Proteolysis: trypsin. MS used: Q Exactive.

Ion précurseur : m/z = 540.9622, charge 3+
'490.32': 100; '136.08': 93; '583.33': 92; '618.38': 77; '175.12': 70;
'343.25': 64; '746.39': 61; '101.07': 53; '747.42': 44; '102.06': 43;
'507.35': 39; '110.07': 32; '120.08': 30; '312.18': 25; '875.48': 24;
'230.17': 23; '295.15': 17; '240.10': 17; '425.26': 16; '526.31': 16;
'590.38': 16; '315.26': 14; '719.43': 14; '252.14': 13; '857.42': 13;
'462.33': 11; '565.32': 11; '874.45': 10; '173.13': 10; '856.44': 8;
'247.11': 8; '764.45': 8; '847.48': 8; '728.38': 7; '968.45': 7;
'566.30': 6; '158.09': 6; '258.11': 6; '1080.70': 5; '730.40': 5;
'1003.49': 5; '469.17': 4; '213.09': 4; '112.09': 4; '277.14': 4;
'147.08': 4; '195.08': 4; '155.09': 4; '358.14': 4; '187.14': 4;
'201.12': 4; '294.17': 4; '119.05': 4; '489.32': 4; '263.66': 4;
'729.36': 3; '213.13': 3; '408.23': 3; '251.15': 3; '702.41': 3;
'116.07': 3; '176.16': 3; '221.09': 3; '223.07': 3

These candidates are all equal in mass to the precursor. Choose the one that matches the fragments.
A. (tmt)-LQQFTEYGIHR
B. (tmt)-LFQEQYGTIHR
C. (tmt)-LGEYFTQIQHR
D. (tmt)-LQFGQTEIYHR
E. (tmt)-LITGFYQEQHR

Option B, (tmt)-LFQEQYGTIHR.

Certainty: 99%
What each peak is: 175.12 -> y_1; 312.18 -> y_2; 425.26 -> y_3; 213.13 -> y_3(2+); 526.31 -> y_4; 263.66 -> y_4(2+); 583.33 -> y_5; 746.39 -> y_6; 874.45 -> y_7; 1003.49 -> y_8; 343.25 -> b_1; 490.32 -> b_2; 618.38 -> b_3; 747.42 -> b_4; 875.48 -> b_5; 158.09 -> y_1-NH3; 294.17 -> y_2-H2O; 295.15 -> y_2-NH3; 408.23 -> y_3-NH3; 565.32 -> y_5-H2O; 566.30 -> y_5-NH3; 728.38 -> y_6-H2O; 729.36 -> y_6-NH3; 856.44 -> y_7-H2O; 857.42 -> y_7-NH3; 730.40 -> b_4-NH3; 315.26 -> a_1; 462.33 -> a_2; 590.38 -> a_3; 719.43 -> a_4; 847.48 -> a_5; 221.09 -> internal-YG; 240.10 -> internal-QE-H2O; 251.15 -> internal-IH; 258.11 -> internal-QE; 101.07 -> immonium Q; 102.06 -> immonium E; 110.07 -> immonium H; 112.09 -> immonium R-NH3; 120.08 -> immonium F; 136.08 -> immonium Y; 230.17 -> cleaved tag